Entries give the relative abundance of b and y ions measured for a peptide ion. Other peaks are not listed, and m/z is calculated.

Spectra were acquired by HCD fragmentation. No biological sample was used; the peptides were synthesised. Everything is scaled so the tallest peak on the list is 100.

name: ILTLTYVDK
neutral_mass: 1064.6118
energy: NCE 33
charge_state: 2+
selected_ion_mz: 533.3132
mzs: [147.113, 227.175, 262.140, 328.223, 361.208, 476.771, 524.271, 625.319, 738.403, 839.451, 952.535]
intensities: [12, 29, 19, 7, 18, 3, 17, 34, 20, 100, 37]
annotation: ["y1", "b2", "y2", "b3", "y3", "y8^2", "y4", "y5", "y6", "y7", "y8"]

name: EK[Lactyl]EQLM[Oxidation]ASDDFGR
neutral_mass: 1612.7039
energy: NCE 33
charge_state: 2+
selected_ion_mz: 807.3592
mzs: [175.119, 232.140, 330.166, 379.209, 459.209, 494.236, 609.263, 696.295, 767.332, 914.367, 1027.451, 1155.510, 1284.552]
intensities: [80, 31, 62, 87, 17, 36, 15, 69, 100, 87, 36, 15, 24]
annotation: ["y1", "y2", "b2", "y3", "b3", "y4", "y5", "y6", "y7", "y8", "y9", "y10", "y11"]

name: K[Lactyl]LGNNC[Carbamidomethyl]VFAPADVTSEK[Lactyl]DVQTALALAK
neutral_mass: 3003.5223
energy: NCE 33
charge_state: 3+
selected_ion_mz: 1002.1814
mzs: [147.113, 218.150, 300.161, 314.207, 331.234, 402.271, 485.272, 515.355, 586.392, 599.315, 687.440, 815.499, 914.567, 965.012, 1029.594, 1229.710, 1358.753, 1394.197, 1445.785, 1546.832]
intensities: [67, 80, 12, 17, 58, 83, 22, 24, 34, 23, 67, 66, 59, 10, 100, 57, 17, 9, 57, 40]
annotation: ["y1", "y2", "b5^2", "b2", "y3", "y4", "b4", "y5", "y6", "b5", "y7", "y8", "y9", "y18^2", "y10", "y11", "y12", "b25^2", "y13", "y14"]

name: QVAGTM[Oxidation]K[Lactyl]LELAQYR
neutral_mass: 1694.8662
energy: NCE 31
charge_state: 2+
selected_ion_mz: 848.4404
mzs: [175.119, 228.134, 299.171, 338.182, 356.193, 457.241, 466.241, 537.278, 546.806, 604.276, 620.324, 650.362, 670.848, 699.358, 734.877, 761.385, 779.405, 784.411, 804.392, 892.489, 917.476, 1046.519, 1092.605, 1159.603, 1230.640, 1239.640, 1340.688, 1397.709, 1468.746]
intensities: [51, 71, 27, 42, 11, 3, 46, 66, 1, 13, 10, 63, 2, 2, 4, 4, 100, 3, 8, 72, 2, 1, 52, 2, 1, 19, 5, 18, 30]
annotation: ["y1", "b2", "b3", "y2", "b4", "b5", "y3", "y4", "y8^2", "b6", "y9^2", "y5", "y10^2", "y11^2", "y12^2", "b13^2", "y6", "y13^2", "b7", "y7", "b8", "b9", "y8", "b10", "b11", "y9", "y10", "y11", "y12"]

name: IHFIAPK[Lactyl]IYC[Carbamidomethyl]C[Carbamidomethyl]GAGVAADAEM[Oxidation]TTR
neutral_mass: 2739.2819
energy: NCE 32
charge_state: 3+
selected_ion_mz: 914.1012
mzs: [175.119, 251.150, 262.628, 340.200, 377.214, 398.219, 440.258, 491.219, 496.800, 511.303, 524.250, 578.332, 582.340, 633.293, 653.292, 658.347, 713.308, 724.329, 793.324, 839.356, 879.509, 910.393, 981.431, 992.593, 1080.499, 1137.521, 1155.656, 1208.558, 1265.579, 1314.106]
intensities: [41, 38, 3, 2, 9, 53, 33, 2, 5, 23, 22, 3, 63, 15, 15, 2, 3, 26, 2, 26, 40, 52, 100, 39, 20, 67, 10, 7, 29, 6]
annotation: ["y1", "b2", "y4^2", "b6^2", "y3", "b3", "b7^2", "y9^2", "b8^2", "b4", "y4", "b9^2", "b5", "y13^2", "y5", "b10^2", "y14^2", "y6", "y15^2", "y7", "b7", "y8", "y9", "b8", "y10", "y11", "b9", "y12", "y13", "y23^2"]

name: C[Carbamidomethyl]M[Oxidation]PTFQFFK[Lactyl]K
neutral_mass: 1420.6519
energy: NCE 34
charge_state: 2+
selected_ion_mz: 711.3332
mzs: [147.113, 347.229, 494.297, 557.800, 641.366, 769.424, 916.493, 1017.540, 1114.593, 1275.554]
intensities: [25, 45, 23, 11, 29, 8, 22, 16, 100, 9]
annotation: ["y1", "y2", "y3", "y8^2", "y4", "y5", "y6", "y7", "y8", "b9"]

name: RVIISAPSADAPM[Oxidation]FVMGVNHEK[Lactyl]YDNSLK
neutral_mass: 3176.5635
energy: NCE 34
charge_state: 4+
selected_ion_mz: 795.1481
mzs: [147.113, 260.197, 369.261, 461.272, 482.345, 569.377, 576.299, 640.414, 699.664, 738.360, 739.362, 803.880, 824.499, 853.414, 926.949, 939.478, 1000.466, 1010.563, 1048.993, 1068.521, 1081.600, 1084.511, 1205.580, 1319.623, 1475.713]
intensities: [37, 13, 5, 15, 14, 15, 10, 100, 16, 19, 15, 19, 8, 16, 16, 20, 8, 88, 15, 9, 49, 7, 8, 13, 17]
annotation: ["y1", "y2", "b3", "y4", "b4", "b5", "y5", "b6", "y17^3", "y12^2", "y6", "y13^2", "b8", "y14^2", "y15^2", "y7", "y16^2", "b10", "y17^2", "y8", "b11", "y18^2", "y9", "y10", "y12"]

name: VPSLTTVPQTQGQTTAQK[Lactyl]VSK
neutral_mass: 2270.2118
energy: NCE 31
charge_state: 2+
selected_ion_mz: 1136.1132
mzs: [147.113, 197.128, 234.145, 284.160, 333.213, 397.245, 498.292, 533.329, 599.340, 661.388, 698.408, 732.425, 787.413, 833.473, 836.947, 923.520, 934.520, 994.537, 1024.567, 1062.579, 1086.579, 1119.600, 1247.659, 1348.707, 1476.765, 1573.818, 1610.838, 1672.886, 1773.934, 1874.982]
intensities: [5, 3, 3, 14, 5, 6, 3, 9, 23, 2, 21, 4, 14, 5, 1, 1, 5, 1, 1, 1, 2, 11, 2, 6, 2, 100, 1, 5, 4, 2]
annotation: ["y1", "b2", "y2", "b3", "y3", "b4", "b5", "y4", "b6", "y5", "b7", "y6", "y14^2", "y7", "y15^2", "b9", "y8", "y18^2", "b10", "y9", "y20^2", "y10", "y11", "y12", "y13", "y14", "b16", "y15", "y16", "y17"]

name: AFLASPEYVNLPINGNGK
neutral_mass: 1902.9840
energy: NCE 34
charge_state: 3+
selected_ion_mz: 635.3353
mzs: [147.113, 204.134, 219.113, 245.124, 318.177, 332.197, 350.193, 375.199, 403.234, 406.735, 489.242, 490.266, 602.326, 699.378, 707.870, 716.361, 812.462, 879.425, 926.505, 978.493, 1025.574, 1092.536, 1188.637, 1205.620, 1317.680, 1414.733]
intensities: [3, 3, 28, 1, 3, 14, 16, 9, 4, 1, 30, 3, 10, 100, 3, 11, 10, 7, 16, 3, 7, 2, 5, 1, 2, 1]
annotation: ["y1", "y2", "b2", "y5^2", "y3", "b3", "y7^2", "y4", "b4", "y8^2", "y5", "b5", "y6", "y7", "y13^2", "b7", "y8", "b8", "y9", "b9", "y10", "b10", "y11", "b11", "y12", "y13"]

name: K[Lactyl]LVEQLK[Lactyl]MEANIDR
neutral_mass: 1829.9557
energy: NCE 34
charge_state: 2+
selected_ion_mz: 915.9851
mzs: [175.119, 290.146, 314.207, 403.230, 413.276, 517.273, 542.318, 588.310, 670.377, 717.353, 783.461, 848.393, 1048.509, 1161.593, 1289.652, 1418.694, 1517.763, 1630.847]
intensities: [51, 8, 79, 8, 59, 17, 8, 29, 9, 33, 10, 62, 100, 68, 49, 88, 76, 10]
annotation: ["y1", "y2", "b2", "y3", "b3", "y4", "b4", "y5", "b5", "y6", "b6", "y7", "y8", "y9", "y10", "y11", "y12", "y13"]

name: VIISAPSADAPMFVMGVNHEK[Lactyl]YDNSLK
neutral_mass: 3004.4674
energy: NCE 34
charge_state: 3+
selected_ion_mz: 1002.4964
mzs: [147.113, 213.160, 260.197, 326.244, 347.229, 413.276, 461.272, 484.313, 576.299, 739.362, 803.880, 939.478, 1040.995, 1068.521, 1076.514, 1205.580, 1261.588, 1319.623, 1475.713, 1606.753, 1705.821, 1852.890]
intensities: [14, 100, 9, 13, 11, 7, 16, 10, 9, 17, 9, 22, 23, 18, 11, 15, 19, 20, 38, 27, 14, 8]
annotation: ["y1", "b2", "y2", "b3", "y3", "b4", "y4", "b5", "y5", "y6", "y13^2", "y7", "y17^2", "y8", "y18^2", "y9", "y22^2", "y10", "y12", "y13", "y14", "y15"]

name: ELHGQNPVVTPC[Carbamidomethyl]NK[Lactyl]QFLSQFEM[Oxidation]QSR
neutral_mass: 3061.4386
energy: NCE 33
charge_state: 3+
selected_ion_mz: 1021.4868
mzs: [175.119, 243.134, 262.151, 380.193, 388.688, 390.210, 438.222, 471.211, 537.245, 565.273, 666.288, 679.316, 776.369, 813.356, 875.437, 941.415, 974.505, 1018.007, 1028.447, 1075.553, 1141.531, 1288.599, 1416.658, 1730.817]
intensities: [36, 9, 21, 27, 10, 20, 8, 8, 22, 31, 23, 100, 15, 44, 64, 75, 96, 13, 88, 50, 50, 50, 25, 9]
annotation: ["y1", "b2", "y2", "b3", "b7^2", "y3", "b8^2", "y7^2", "y4", "b5", "y5", "b6", "b7", "y6", "b8", "y7", "b9", "b17^2", "y8", "b10", "y9", "y10", "y11", "y13"]